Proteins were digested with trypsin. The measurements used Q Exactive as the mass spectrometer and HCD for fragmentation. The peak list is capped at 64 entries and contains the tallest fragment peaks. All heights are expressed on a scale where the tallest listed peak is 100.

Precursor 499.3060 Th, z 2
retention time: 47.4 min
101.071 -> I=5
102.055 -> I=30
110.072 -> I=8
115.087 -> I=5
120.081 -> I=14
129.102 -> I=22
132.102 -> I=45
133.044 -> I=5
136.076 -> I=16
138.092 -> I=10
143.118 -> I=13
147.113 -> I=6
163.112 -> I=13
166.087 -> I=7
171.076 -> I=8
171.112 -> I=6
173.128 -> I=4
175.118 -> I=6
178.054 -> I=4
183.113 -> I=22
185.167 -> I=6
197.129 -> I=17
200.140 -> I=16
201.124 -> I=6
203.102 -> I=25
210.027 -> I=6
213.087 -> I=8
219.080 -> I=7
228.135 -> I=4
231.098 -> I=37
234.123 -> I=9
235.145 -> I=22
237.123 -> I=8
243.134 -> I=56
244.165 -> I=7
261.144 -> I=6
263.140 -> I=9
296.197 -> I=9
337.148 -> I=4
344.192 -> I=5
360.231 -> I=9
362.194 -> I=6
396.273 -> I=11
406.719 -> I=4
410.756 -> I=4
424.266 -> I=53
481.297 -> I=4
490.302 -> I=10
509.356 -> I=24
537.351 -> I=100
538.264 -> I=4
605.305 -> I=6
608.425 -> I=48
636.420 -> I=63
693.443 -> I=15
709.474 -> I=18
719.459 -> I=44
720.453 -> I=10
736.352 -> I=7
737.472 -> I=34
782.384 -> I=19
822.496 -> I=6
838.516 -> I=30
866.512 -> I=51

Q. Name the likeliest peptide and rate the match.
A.
  RGPIIVTEL 99%

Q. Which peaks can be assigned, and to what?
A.
immonium E 102.055
y1 132.102
VT-CO internal 173.128
VT-H2O internal 183.113
VT internal 201.124
TE-CO internal 203.102
TE-H2O internal 213.087
TE internal 231.098
y2-H2O 243.134
y2 261.144
b7-H2O++ 360.231
y3 362.194
a4 396.273
b4 424.266
parent-H2O++ 490.302
a5 509.356
b5 537.351
a6 608.425
b6 636.420
a7 709.474
b7-H2O 719.459
b7 737.472
a8 838.516
b8 866.512

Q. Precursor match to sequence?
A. m/z calculated: 499.3057. Resulting error: +0.7 ppm.

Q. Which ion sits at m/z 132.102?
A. The ion y1 gives the peak at m/z 132.102; it corresponds to the last residue (L), charge 1+.

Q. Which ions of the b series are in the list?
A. b4, b5, b6, b7 and b8.

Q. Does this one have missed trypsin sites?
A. Count: 1. Location: after R1.